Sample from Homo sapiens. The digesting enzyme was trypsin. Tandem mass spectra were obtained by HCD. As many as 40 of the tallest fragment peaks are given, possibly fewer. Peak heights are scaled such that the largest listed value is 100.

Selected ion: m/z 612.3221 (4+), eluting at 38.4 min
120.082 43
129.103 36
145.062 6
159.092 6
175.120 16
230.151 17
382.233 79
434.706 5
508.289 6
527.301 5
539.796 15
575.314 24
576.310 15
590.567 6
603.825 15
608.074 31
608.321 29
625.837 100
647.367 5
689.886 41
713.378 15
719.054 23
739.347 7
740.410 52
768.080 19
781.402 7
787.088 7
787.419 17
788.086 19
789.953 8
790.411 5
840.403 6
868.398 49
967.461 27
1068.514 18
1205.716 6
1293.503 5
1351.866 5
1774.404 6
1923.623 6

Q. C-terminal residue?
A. Arginine, i.e. R.

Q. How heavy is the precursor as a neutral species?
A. Neutral mass = 4 × (m/z − 1.00728) = 2445.259 Da.

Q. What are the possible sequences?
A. SGFYRQEVTKTAWEVRAVYR
Chance of being right: 0.99

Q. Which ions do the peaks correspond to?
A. 175.120 (y1); 508.289 (y4); 382.233 (y6²⁺); 539.796 (y8²⁺); 575.314 (y9²⁺); 625.837 (y10²⁺); 689.886 (y11²⁺); 740.410 (y12²⁺); 789.953 (y13²⁺); 719.054 (y17³⁺); 768.080 (y18³⁺); 576.310 (y18⁴⁺); 787.088 (y19³⁺); 590.567 (y19⁴⁺); 145.062 (b2); 739.347 (b6); 868.398 (b7); 434.706 (b7²⁺); 967.461 (b8); 1068.514 (b9); 647.367 (y5-NH3); 840.403 (a7); 608.074 (parent-NH3⁴⁺); 230.151 (internal-TK); 120.082 (imm F); 159.092 (imm W); 608.321 (parent-NH3⁴⁺ M+1); 787.419 (y19³⁺ M+1)